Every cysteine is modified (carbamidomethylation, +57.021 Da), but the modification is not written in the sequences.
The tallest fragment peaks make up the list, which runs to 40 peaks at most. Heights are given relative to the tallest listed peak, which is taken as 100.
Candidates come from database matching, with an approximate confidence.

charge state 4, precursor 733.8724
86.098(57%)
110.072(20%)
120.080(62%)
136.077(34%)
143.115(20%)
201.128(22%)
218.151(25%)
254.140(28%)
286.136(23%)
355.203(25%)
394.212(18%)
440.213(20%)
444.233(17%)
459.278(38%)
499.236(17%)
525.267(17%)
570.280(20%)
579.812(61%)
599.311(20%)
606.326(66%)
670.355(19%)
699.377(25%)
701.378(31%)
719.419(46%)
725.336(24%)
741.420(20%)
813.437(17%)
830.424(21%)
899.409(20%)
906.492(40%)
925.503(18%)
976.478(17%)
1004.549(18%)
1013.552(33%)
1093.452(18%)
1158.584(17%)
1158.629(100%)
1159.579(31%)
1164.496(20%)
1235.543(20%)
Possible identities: {"DNEDGPQHTVAAVDLLVPGVGELFGGGLR": 0.90}
PTMs: none; Chemical formula: C128H202N36O43; Precursor error: -4.1 ppm; Intensity explained: 45%; Backbone bonds with an ion: 7 of 28; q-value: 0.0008; Species: Homo sapiens; Measured neutral mass: 2931.460 Da; Order not shown by the fragments: D1-V10, V13-V17, P18-G19, V20-E22, F24-R29
Fragment ions: immonium L/I = 86.098; immonium H = 110.072; immonium F = 120.080; int(PGVGE) = 440.213; y9-H2O++ = 444.233; y12++ = 579.812; y6 = 606.326; y7 = 719.419; y10 = 1004.549; b10 = 1093.452; y12 = 1158.629; b11 = 1164.496; b12 = 1235.543

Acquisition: The analysed material came from Homo sapiens. Shotgun proteome profiling of a human induced pluripotent stem cell line using a long monolithic silica C18 column without prefractionation. Replicate injections were measured to build a protein database; no experimental comparison is designed. Sample conditions: material: induced pluripotent stem cells; strain: 32R1-P32. Protease: trypsin. The mass spectrometer was TripleTOF 5600.